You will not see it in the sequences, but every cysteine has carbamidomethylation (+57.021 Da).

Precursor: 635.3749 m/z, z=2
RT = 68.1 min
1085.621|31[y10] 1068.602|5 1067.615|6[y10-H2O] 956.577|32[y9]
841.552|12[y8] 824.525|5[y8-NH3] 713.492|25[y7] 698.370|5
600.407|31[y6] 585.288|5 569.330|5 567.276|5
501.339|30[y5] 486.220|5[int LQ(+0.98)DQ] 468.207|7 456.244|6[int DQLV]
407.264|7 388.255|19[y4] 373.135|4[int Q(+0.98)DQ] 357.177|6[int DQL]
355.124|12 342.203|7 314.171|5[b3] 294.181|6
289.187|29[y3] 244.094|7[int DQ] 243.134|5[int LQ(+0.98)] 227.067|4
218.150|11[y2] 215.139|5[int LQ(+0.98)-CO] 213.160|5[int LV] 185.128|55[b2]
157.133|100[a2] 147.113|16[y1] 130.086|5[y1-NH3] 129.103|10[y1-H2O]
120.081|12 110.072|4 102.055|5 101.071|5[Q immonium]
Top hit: ALQ(+0.98)DQLVLVAAK
Match probability: 99%
Molecular formula: C57H100N14O18; Precursor error: +1.0 ppm; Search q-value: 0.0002; Precursor neutral mass: 1268.735 Da

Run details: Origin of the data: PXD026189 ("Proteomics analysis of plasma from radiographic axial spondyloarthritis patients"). The sample comes from Homo sapiens. Recorded for this sample: material: depleted plasma; treatment: adalimumab; clinical group: axial spondyloarthritis, responder. Protease for the digest: trypsin. The spectra were recorded on Q Exactive HF.